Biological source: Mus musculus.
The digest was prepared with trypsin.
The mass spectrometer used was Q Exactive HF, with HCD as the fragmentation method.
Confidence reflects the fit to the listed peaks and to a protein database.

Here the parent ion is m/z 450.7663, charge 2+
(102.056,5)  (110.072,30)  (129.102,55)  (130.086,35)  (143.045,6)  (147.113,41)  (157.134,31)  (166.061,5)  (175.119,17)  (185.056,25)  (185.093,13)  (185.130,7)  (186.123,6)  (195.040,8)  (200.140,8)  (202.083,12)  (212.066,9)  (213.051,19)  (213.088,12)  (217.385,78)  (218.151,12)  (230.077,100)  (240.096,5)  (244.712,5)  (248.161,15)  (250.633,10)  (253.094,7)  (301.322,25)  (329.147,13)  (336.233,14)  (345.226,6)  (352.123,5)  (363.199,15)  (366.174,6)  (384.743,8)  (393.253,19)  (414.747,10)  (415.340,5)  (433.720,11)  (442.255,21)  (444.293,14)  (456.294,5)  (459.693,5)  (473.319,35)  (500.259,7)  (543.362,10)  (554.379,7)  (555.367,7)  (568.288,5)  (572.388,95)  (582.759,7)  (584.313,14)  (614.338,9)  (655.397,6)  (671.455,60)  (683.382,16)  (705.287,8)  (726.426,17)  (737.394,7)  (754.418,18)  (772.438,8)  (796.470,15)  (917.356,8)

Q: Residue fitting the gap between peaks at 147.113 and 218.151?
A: The match is alanine (A): gap 71.038, residue mass 71.037.

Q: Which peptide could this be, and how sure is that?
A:
* DNVVRVAK, confident, 99%

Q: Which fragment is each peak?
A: 129.102 [y1-H2O], 130.086 [y1-NH3], 147.113 [y1], 200.140 [y2-H2O], 202.083 [a2], 212.066 [b2-H2O], 213.051 [b2-NH3], 218.151 [y2], 230.077 [b2], 329.147 [b3], 336.233 [y6 2+], 384.743 [y7-NH3 2+], 393.253 [y7 2+], 442.255 [prec-NH3 2+], 456.294 [y4-NH3], 473.319 [y4], 555.367 [y5-NH3], 572.388 [y5], 584.313 [b5], 671.455 [y6], 683.382 [b6], 726.426 [a7], 737.394 [b7-NH3], 754.418 [b7]

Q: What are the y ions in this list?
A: y1, y2, y4, y5, y6 and y7.

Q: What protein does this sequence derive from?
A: Neurocan core protein (Ncan, P55066), residues 97 to 104.

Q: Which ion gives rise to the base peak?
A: The ion b2 gives the peak at m/z 230.077; it corresponds to the first 2 residues (DN), charge 1+.

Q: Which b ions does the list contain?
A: b2, b3, b5, b6 and b7.